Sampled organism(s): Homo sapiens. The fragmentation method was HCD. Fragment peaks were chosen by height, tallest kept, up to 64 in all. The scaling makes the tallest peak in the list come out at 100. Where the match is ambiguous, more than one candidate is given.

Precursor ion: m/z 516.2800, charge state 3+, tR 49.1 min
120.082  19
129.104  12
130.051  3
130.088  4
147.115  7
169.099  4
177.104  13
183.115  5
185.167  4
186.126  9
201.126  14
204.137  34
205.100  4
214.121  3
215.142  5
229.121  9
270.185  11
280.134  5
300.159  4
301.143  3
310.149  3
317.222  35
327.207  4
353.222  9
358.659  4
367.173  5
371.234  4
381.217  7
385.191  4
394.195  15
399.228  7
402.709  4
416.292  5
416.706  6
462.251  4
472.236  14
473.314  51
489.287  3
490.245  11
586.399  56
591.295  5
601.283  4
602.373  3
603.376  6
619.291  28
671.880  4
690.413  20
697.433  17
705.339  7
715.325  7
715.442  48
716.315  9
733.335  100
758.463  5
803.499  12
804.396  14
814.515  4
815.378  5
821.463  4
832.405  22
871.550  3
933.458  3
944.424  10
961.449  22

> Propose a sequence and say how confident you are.
ERGFENVELGVIGK (0.99)

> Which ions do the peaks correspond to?
  733.335 b(6)
  586.399 y(6)
  473.314 y(5)
  715.442 y(7)
  317.222 y(3)
  204.137 y(2)
  619.291 b(5)
  832.405 b(7)
  961.449 b(8)
  120.082 Imm-F
  697.433 y(7)-H2O
  472.236 b(4)-H2O
  201.126 int VE-CO
  177.104 int GF-CO
  129.104 y(1)-H2O
  270.185 int LGV
  490.245 b(4)
  944.424 b(8)-NH3
  186.126 y(2)-H2O
  716.315 b(6)-NH3
  229.121 int VE
  399.228 int VELG
  147.115 y(1)
  705.339 a(6)
  715.325 b(6)-H2O
  416.706 b(7)++
  367.173 b(6)++
  591.295 a(5)
  815.378 b(7)-NH3
  416.292 y(4)
  601.283 b(5)-H2O
  300.159 int ELG
  205.100 int GF
  462.251 a(4)
  130.088 y(1)-NH3
  814.515 y(8)
  358.659 b(6)-NH3++
  327.207 int GVIG
  214.121 int NV
  933.458 a(8)
  310.149 b(5)++
  301.143 b(5)-H2O++

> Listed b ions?
b4, b5, b6, b7 and b8.